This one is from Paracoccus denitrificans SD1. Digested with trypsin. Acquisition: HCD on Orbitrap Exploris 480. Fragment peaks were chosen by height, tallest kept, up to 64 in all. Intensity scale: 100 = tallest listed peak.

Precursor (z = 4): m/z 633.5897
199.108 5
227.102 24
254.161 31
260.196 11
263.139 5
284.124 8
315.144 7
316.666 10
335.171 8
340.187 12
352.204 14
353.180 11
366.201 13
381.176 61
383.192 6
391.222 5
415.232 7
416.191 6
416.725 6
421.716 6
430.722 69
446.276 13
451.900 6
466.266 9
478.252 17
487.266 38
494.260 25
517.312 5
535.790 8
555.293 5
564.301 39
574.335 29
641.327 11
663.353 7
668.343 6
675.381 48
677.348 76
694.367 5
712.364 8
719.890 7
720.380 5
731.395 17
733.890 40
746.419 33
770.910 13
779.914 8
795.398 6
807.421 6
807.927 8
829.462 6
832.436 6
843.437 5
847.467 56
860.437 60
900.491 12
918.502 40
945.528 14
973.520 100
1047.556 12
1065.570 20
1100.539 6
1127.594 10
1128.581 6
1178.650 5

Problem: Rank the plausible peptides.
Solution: RPHSPGVELPGPELFATATGAWIK
Confidence in the match: 0.99

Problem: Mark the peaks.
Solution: 199.108: int. PE-CO | 227.102: int. PE | 254.161: b2 | 260.196: y2 | 284.124: int. GPE | 315.144: int. GAW | 316.666: b6++ | 340.187: int. ELP | 366.201: b7++ | 381.176: int. PGPE | 383.192: int. PGVE | 391.222: b3 | 415.232: y8-H2O++ | 416.191: int. TGAW | 421.716: b8-H2O++ | 430.722: b8++ | 446.276: y3 | 451.900: b13+++ | 478.252: b4 | 487.266: b9++ | 494.260: int. PGPEL | 517.312: y4 | 535.790: b10++ | 555.293: b11-H2O++ | 564.301: b11++ | 574.335: y5 | 641.327: int. PGPELF | 668.343: b13-H2O++ | 675.381: y6 | 677.348: b13++ | 694.367: y13-NH3++ | 731.395: b7 | 733.890: b14++ | 746.419: y7 | 770.910: y15-H2O++ | 779.914: y15++ | 807.421: b15++ | 807.927: b15++ M+1 | 829.462: y8-H2O | 832.436: a8 | 847.467: y8 | 860.437: b8 | 900.491: y9-H2O | 918.502: y9 | 945.528: a9 | 973.520: b9 | 1047.556: y10-H2O | 1065.570: y10 | 1127.594: b11 | 1178.650: y11

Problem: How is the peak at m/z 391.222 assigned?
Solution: What appears at m/z 391.222 is b3, namely the first 3 residues (RPH), charge 1+.

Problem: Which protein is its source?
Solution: Poly(R)-hydroxyalkanoic acid synthase, class I (Pden_0958, A1B0M5), residues 219 to 242.

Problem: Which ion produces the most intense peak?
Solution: The ion at m/z 973.520 is b9, corresponding to the first 9 residues (RPHSPGVEL), charge 1+.